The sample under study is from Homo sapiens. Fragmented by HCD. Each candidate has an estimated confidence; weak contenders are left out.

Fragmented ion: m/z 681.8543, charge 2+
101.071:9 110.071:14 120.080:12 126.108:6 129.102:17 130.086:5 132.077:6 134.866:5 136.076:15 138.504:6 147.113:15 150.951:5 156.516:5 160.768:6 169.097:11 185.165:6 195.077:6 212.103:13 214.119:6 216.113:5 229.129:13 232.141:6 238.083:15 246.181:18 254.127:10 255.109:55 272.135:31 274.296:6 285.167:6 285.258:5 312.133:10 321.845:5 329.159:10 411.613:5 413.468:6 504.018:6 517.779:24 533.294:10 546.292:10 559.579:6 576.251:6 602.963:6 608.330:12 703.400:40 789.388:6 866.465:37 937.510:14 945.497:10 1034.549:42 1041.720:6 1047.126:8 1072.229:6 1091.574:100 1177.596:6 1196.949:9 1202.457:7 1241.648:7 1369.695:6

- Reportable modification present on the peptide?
  Yes - citrullination on R2.

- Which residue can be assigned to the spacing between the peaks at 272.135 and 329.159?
  They sit 57.024 apart, and that matches glycine (G) (residue mass 57.021).

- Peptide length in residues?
  13 amino acid residues.

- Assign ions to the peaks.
  147.113 = y(1) | 246.181 = y(2) | 533.294 = y(5) | 703.400 = y(7) | 866.465 = y(8) | 937.510 = y(9) | 1034.549 = y(10) | 517.779 = y(10)++ | 1091.574 = y(11) | 546.292 = y(11)++ | 272.135 = b(2) | 329.159 = b(3) | 129.102 = y(1)-H2O | 130.086 = y(1)-NH3 | 254.127 = b(2)-H2O | 255.109 = b(2)-NH3 | 312.133 = b(3)-NH3 | 169.097 = internal PA | 136.076 = imm. Y

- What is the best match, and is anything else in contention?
  NR[Deamidated]GPAYGLSAEVK
Conf.: almost certain
Competing matches: none

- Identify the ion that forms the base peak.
  m/z 1091.574, ion y(11), the last 11 residues (GPAYGLSAEVK), charge 1+.

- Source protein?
  Calponin-1 (CNN1, P51911), residues 7 to 19.

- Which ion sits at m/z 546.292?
  The signal at m/z 546.292 corresponds to y(11)++, namely the last 11 residues (GPAYGLSAEVK), charge 2+.

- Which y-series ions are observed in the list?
  y1, y2, y5, y7, y8, y9, y10 and y11.